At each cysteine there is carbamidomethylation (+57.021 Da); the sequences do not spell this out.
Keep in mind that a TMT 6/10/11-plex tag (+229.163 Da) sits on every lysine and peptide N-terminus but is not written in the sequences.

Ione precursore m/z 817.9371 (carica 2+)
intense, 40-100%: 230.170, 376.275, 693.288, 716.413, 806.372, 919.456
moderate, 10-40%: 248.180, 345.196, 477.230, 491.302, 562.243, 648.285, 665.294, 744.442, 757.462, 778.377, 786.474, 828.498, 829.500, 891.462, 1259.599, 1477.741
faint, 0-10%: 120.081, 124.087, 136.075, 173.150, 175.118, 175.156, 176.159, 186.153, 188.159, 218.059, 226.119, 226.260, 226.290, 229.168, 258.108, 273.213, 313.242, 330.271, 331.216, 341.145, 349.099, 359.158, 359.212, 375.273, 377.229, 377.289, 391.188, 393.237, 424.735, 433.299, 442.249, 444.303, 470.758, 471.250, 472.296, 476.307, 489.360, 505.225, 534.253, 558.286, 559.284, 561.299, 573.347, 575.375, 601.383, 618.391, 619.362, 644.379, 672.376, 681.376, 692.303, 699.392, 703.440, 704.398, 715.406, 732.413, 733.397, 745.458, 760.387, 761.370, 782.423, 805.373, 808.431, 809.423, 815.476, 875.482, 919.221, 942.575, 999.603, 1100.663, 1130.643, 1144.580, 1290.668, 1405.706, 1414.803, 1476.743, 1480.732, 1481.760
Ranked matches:
  DCGMILPQDK, 0.99
Molecular formula: C64[13C]8H121N15[15N]2O21S2 | Monoisotopic mass: 1633.8573 Da | Intensity explained: 64% | Bonds covered: 9 of 9 | Observed mass: 1633.860 Da | Residues the ladder does not order: none
Labelled peaks: 218.059: CG internal | 226.119: PQ internal | 230.170: whole tag | 341.145: PQD internal | 345.196: b1 | 349.099: CGM internal | 376.275: y1 | 477.230: a2 | 491.302: y2 | 505.225: b2 | 534.253: a3 | 562.243: b3 | 619.362: y3 | 665.294: a4 | 693.288: b4 | 699.392: y4-NH3 | 716.413: y4 | 778.377: a5 | 806.372: b5 | 809.423: prec-NH3++ | 829.500: y5 | 891.462: a6 | 919.456: b6 | 942.575: y6 | 1130.643: y8 | 1144.580: b8 | 1259.599: b9 | 1290.668: y9

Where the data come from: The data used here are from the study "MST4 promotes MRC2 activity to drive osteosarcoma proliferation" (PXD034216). Biological source: Homo sapiens. Conditions of this sample: strain: SaOS-2; material: osteosarcoma cells; tmt mix: MST4 overexpression and empty vector control, three replicates each. Cleavage enzyme: trypsin. The measurements used Orbitrap Fusion as the mass spectrometer and HCD for fragmentation.